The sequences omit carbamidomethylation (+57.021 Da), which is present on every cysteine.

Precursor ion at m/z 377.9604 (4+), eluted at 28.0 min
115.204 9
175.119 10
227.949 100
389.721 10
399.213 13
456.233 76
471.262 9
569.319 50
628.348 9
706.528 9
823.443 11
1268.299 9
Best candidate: VQKEIDQVIGSHR 90%
Molecular formula: C64H109N21O21; Calculated mass: 1507.8107 Da; Precursor mass error: +1.2 ppm; Bonds covered: 4 of 12; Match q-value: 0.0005; Neutral mass: 1507.812 Da
Matched peaks: 175.119: y1, 389.721: y7-H2O²⁺, 399.213: y3, 456.233: y4, 569.319: y5, 823.443: b7-H2O

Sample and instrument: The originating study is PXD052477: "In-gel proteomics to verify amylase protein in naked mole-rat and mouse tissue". Species listed for the study: Mus musculus and Heterocephalus glaber. The sample: extract: in-gel tryptic digest. enzyme=trypsin. The fragmentation method was HCD, and the measurements were made on Orbitrap Exploris 480.